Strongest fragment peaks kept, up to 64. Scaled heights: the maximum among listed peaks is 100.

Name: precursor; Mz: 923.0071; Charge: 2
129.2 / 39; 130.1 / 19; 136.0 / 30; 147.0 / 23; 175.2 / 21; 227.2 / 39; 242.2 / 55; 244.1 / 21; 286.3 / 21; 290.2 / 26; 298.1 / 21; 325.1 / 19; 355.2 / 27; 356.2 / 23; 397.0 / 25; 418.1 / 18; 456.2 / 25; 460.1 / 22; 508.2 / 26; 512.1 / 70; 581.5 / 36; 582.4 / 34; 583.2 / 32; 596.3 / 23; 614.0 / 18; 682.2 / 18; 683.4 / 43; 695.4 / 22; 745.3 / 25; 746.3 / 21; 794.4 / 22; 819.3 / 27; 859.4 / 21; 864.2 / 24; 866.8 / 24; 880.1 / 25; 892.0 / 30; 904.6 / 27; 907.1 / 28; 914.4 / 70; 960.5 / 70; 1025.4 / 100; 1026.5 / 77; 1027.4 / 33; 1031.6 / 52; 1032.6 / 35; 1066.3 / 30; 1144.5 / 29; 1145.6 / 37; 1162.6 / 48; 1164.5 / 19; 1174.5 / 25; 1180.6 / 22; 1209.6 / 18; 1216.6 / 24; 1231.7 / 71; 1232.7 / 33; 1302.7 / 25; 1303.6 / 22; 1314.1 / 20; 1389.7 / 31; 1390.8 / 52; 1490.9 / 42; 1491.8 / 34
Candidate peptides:
  [+42.0106]-ALQTSASLATLQTVKDR, probability 0.99
Modified residues: acetylation on the N-terminus | Molecular formula: C78H137N23O28 | Precursor error: -0.4 ppm | Explained intensity: 39% | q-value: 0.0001 | Organism: Xenopus laevis | Measured neutral mass: 1844.000 Da
Explained peaks:
175.2: y1
227.2: b2
290.2: y2
355.2: b3
418.1: y3
456.2: b4
596.3: b6-18
683.4: b7-18
695.4: y13(2+)
859.4: y7
866.8: y16(2+)
914.4: p-18(2+)
960.5: y8
1031.6: y9
1032.6: y9 M+1
1144.5: y10
1209.6: b12-18
1231.7: y11
1232.7: y11 M+1
1302.7: y12
1303.6: y12 M+1
1389.7: y13
1490.9: y14
1491.8: y14 M+1

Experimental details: Biological source: Xenopus laevis. Conditions of this sample: material: egg extract; extract: biotinylated H3.3 N-terminal tail peptide pull-down, streptavidin beads. Peptides were generated by digestion with trypsin. The instrument in this experiment was Orbitrap Fusion; ions were fragmented by HCD. Fragments were measured at unit resolution, so match them within 0.5 m/z.